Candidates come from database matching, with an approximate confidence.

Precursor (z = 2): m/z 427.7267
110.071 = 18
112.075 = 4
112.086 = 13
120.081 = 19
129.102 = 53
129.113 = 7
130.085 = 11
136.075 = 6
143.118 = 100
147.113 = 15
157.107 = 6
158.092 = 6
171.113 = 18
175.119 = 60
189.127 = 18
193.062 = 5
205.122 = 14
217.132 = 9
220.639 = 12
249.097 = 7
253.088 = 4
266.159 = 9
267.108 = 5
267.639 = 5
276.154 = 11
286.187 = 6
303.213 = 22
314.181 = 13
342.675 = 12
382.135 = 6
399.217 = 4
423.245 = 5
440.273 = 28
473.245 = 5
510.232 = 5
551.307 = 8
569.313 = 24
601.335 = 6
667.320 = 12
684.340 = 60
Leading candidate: GLDEHKR (prob. 0.99)
Mods: none
Formula: C35H59N13O12
Mass error: -2.1 ppm
Bond coverage: 6 of 6
Precursor neutral mass: 853.439 Da
Order not shown by the fragments: none
Fragment matches:
110.071 = 18 [H immonium]
112.075 = 4 [unassigned]
112.086 = 13 [R-NH3 immonium]
120.081 = 19 [unassigned]
129.102 = 53 [unassigned]
129.113 = 7 [R immonium]
130.085 = 11 [unassigned]
136.075 = 6 [unassigned]
143.118 = 100 [a2]
147.113 = 15 [unassigned]
157.107 = 6 [y1-H2O]
158.092 = 6 [y1-NH3]
171.113 = 18 [b2]
175.119 = 60 [y1]
189.127 = 18 [unassigned]
193.062 = 5 [unassigned]
205.122 = 14 [unassigned]
217.132 = 9 [unassigned]
220.639 = 12 [unassigned]
249.097 = 7 [EH-H2O internal]
253.088 = 4 [unassigned]
266.159 = 9 [HK internal]
267.108 = 5 [EH internal]
267.639 = 5 [unassigned]
276.154 = 11 [y4-H2O 2+]
286.187 = 6 [y2-NH3]
303.213 = 22 [y2]
314.181 = 13 [unassigned]
342.675 = 12 [y5 2+]
382.135 = 6 [DEH internal]
399.217 = 4 [y6 2+]
423.245 = 5 [y3-NH3]
440.273 = 28 [y3]
473.245 = 5 [unassigned]
510.232 = 5 [DEHK internal]
551.307 = 8 [y4-H2O]
569.313 = 24 [y4]
601.335 = 6 [unassigned]
667.320 = 12 [y5-NH3]
684.340 = 60 [y5]

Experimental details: Sample conditions: run type: standard. The spectra were recorded with HCD fragmentation. The peptides are synthetic standards.